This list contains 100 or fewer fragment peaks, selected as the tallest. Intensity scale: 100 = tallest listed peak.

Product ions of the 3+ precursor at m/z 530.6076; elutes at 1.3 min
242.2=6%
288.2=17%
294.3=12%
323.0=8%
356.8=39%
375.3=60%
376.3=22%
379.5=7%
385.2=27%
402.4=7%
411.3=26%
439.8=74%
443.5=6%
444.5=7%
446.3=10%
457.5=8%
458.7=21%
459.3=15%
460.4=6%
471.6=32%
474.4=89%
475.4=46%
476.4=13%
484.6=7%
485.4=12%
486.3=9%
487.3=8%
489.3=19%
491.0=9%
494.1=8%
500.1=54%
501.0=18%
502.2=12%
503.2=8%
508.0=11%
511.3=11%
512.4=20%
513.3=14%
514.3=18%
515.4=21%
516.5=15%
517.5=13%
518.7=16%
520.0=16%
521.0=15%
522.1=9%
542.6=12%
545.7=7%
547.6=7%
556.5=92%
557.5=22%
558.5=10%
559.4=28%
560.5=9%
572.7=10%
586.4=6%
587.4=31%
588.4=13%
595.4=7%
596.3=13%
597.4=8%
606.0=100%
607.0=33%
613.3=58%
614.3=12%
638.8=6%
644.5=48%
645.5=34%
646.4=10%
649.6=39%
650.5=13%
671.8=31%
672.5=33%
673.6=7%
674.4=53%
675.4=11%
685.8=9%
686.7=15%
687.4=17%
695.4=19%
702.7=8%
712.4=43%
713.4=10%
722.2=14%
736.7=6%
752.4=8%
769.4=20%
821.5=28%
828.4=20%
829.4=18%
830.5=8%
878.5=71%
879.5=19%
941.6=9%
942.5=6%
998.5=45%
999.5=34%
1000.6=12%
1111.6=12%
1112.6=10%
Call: NAQGELVGFDIDLAK (0.99)
Mods: none | Formula: C70H112N18O24 | Matched intensity: 33% | Cleavages seen: 8 of 14 | Order not shown by the fragments: N1-Q3, G4-E5, D12-K15
Ion assignments: {"439.8": "y8++", "878.5": "y8+", "613.3": "b6+", "500.1": "b5+", "674.4": "y6+", "712.4": "b7+", "356.8": "b7++", "821.5": "y7+", "559.4": "y5+", "385.2": "b8++", "411.3": "y7++", "458.7": "b9++", "769.4": "b8+", "879.5": "y8+ M+1", "489.3": "y9++", "501.0": "b5+ M+1", "596.3": "b6-NH3+", "614.3": "b6+ M+1", "675.4": "y6+ M+1", "572.7": "b11++", "713.4": "b7+ M+1", "446.3": "y4+", "560.5": "y5+ M+1", "752.4": "b8-NH3+", "545.7": "y10++", "402.4": "y7-H2O++", "595.4": "b6-H2O+", "638.8": "y12++"}

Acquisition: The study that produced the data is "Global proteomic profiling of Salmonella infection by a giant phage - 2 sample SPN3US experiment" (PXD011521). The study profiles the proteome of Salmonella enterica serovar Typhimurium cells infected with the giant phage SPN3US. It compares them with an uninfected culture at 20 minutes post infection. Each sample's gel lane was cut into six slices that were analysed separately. The proteins were cleaved with trypsin. MS/MS acquired on LTQ Orbitrap Velos. MS2 resolution: low (0.5 m/z tolerance).